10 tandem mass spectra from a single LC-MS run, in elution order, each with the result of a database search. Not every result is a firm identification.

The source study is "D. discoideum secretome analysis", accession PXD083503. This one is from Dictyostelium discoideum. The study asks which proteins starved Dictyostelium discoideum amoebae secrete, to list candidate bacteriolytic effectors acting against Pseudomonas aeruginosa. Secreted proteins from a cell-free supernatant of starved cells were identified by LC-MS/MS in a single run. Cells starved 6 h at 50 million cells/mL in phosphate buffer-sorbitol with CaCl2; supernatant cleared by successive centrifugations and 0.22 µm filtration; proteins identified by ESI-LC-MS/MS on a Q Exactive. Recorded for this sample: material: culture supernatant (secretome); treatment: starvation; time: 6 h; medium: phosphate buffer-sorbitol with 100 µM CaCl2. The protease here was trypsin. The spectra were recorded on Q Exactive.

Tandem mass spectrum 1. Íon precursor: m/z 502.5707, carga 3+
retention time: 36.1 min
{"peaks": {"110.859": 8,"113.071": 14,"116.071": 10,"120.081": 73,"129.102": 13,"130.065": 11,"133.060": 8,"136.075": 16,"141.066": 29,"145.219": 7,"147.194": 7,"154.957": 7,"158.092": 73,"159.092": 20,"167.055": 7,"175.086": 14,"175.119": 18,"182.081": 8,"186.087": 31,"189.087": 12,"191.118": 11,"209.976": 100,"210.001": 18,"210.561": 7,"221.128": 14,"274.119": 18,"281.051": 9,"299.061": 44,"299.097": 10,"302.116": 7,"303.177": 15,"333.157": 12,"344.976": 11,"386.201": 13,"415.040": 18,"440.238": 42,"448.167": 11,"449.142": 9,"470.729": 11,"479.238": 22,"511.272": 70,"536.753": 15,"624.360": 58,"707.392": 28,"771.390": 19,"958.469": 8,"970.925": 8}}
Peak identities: y1 (175.119) | y2 (303.177) | y3 (440.238) | y4 (511.272) | b2 (186.087) | b3 (333.157) | a2 (158.092) | imm F (120.081) | imm W (159.092)
Top hit: NAFTNWMQAHQR as its M+2 isotope (98%)

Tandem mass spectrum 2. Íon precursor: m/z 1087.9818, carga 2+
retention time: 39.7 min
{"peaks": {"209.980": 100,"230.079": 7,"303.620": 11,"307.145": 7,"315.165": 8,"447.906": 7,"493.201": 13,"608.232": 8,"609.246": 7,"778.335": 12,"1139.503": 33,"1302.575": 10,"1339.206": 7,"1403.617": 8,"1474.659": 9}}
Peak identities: y2 (307.145) | y4 (493.201) | y5 (608.232) | y7 (778.335) | y10 (1139.503) | y11 (1302.575) | y12 (1403.617) | y13 (1474.659) | b3 (230.079)
Top hit: N(+0.98)GGIQTEATYPYTAVDGEC(+57.02)K (90%)

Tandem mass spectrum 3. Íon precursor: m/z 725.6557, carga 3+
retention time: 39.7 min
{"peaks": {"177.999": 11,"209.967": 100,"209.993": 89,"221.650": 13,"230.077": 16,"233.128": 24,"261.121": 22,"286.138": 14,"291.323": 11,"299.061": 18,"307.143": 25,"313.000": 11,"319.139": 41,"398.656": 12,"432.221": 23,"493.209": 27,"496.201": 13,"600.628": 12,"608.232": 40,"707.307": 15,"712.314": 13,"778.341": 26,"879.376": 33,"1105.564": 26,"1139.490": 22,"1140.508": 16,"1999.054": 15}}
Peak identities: y2 (307.143) | y4 (493.209) | y5 (608.232) | y6 (707.307) | y7 (778.341) | y8 (879.376) | y10 (1139.490) | b3 (230.077) | int. AVD (286.138)
Top hit: N(+0.98)GGIQTEATYPYTAVDGEC(+57.02)K (90%)

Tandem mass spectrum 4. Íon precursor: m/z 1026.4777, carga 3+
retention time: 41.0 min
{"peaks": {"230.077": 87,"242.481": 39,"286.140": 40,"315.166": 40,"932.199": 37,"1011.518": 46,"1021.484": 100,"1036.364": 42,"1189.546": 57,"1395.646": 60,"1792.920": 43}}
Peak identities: y13 (1395.646) | y19++ (1021.484) | b3 (230.077) | int. AVD (286.140)
Top hit: N(+0.98)GGIQTEATYPYTAVDGEC(+57.02)KFNSAQVGAK (60%) or none of these (40%)

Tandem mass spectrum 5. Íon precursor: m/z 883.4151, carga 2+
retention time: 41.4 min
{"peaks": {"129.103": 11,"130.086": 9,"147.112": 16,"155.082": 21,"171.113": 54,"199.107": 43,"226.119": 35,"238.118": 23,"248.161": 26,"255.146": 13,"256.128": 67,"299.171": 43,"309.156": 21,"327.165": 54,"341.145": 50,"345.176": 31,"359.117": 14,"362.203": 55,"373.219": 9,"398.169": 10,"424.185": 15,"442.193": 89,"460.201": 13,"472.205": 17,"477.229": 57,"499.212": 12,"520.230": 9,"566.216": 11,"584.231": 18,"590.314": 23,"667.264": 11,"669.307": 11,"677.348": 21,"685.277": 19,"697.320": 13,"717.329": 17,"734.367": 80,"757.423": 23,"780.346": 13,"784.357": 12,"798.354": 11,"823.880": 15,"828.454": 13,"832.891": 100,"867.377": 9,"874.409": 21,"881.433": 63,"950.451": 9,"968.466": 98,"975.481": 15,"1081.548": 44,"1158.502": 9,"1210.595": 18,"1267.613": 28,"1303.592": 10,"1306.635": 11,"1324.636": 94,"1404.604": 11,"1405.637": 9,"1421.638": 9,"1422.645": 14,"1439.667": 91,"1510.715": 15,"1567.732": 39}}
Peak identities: y1 (147.112) | y2 (248.161) | y3 (362.203) | y4 (477.229) | y5 (590.314) | y6 (677.348) | y7 (734.367) | y8 (881.433) | y9 (968.466) | y10 (1081.548) | y11 (1210.595) | y12 (1267.613) | y13 (1324.636) | y14 (1439.667) | y15 (1510.715) | y16 (1567.732) | y16++ (784.357) | y17++ (832.891) | b2 (199.107) | b3 (256.128) | b4 (327.165) | b5 (442.193) | b6 (499.212) | b8 (685.277) | b9 (798.354) | y1-H2O (129.103) | y1-NH3 (130.086) | y3-NH3 (345.176) | y4-NH3 (460.201) | y9-H2O (950.451) | y13-H2O (1306.635) | y14-H2O (1421.638) | y14-NH3 (1422.645) | y17-H2O++ (823.880) | b3-H2O (238.118) | b4-H2O (309.156) | b5-H2O (424.185) | b8-H2O (667.264) | b9-H2O (780.346) | b10-H2O (867.377) | b13-H2O (1158.502) | a2 (171.113) | a4 (299.171) | parent-H2O++ (874.409) | int. PG (155.082) | int. PGA (226.119) | int. PGAN(+0.98) (341.145) | int. N(+0.98)GGE (359.117) | int. PGAN(+0.98)G (398.169)
Top hit: TPGAN(+0.98)GGELSFGSIDNTK (99%)

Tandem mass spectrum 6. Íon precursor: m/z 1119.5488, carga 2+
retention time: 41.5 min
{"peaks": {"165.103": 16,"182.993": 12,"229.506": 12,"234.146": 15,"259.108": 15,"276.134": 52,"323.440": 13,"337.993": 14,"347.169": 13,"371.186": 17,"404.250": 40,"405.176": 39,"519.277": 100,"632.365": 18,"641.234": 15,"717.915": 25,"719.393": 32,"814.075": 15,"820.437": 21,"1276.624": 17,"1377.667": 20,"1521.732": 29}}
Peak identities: y2 (234.146) | y4 (404.250) | y5 (519.277) | y6 (632.365) | y7 (719.393) | y8 (820.437) | y12 (1276.624) | y13 (1377.667) | y15 (1521.732) | b2 (276.134) | b3 (405.176) | b2-NH3 (259.108)
Top hit: FQELAQGSTNNDLTSIN(+0.98)GLSK (99%)

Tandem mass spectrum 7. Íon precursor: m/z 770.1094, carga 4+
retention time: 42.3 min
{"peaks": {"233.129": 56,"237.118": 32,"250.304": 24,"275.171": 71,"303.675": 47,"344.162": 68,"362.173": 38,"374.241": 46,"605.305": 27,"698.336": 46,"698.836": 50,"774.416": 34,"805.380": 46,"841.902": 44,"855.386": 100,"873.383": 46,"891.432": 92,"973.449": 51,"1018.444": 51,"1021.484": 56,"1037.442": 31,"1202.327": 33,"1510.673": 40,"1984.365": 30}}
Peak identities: y3 (275.171) | y4 (374.241) | y8 (774.416) | y11++ (605.305) | y13++ (698.336) | y14 (1510.673) | y15++ (805.380) | y17++ (891.432) | y19++ (1021.484) | b9 (873.383) | b9-H2O (855.386) | b10-H2O (1018.444) | int. TYP-H2O (344.162) | int. TYP (362.173) | y13++ isotope (698.836)
Top hit: N(+0.98)GGIQTEATYPYTAVDGEC(+57.02)KFNSAQVGAK (85%) or none of these (15%)

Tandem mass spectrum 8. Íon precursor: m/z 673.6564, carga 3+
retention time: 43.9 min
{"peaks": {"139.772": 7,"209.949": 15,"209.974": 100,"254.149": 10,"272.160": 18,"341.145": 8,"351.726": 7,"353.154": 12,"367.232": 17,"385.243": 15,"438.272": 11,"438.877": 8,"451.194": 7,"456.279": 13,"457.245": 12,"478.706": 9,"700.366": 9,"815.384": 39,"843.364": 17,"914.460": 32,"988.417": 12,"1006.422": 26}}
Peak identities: y3 (457.245) | y6 (700.366) | y7 (815.384) | y8 (914.460) | b7 (843.364) | b8 (1006.422) | b4-NH3 (451.194) | b8-H2O (988.417)
Top hit: QTHTPYDYVVN(+0.98)GSVYFK (90%)

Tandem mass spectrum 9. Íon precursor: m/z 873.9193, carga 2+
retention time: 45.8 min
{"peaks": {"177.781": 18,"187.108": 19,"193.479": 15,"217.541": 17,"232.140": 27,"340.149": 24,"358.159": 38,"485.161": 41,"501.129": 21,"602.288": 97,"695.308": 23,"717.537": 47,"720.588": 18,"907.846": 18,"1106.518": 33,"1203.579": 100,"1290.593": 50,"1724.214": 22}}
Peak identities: y2 (232.140) | y6 (695.308) | y10 (1106.518) | y11 (1203.579) | y11++ (602.288) | y12 (1290.593) | b3 (358.159) | b3-H2O (340.149) | int. VS (187.108)
Top hit: ELDVSPPSNLFNSN(+0.98)GR (85%) or ELDVSPPSNLFN(+0.98)SNGR (5%)
Too few site-determining ions to place the modification firmly.

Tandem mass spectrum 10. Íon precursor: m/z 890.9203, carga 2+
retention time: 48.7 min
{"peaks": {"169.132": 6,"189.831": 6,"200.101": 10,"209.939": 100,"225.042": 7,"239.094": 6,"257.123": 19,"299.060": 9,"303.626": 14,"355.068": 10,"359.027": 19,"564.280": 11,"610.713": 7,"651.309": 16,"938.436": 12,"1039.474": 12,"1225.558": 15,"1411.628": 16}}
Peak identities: y5 (564.280) | y6 (651.309) | y8 (938.436) | y9 (1039.474) | y10 (1225.558) | y12 (1411.628) | b2 (200.101) | b3 (257.123)
Top hit: AQGLN(+0.98)AWTTWSSGLC(+57.02)K (90%)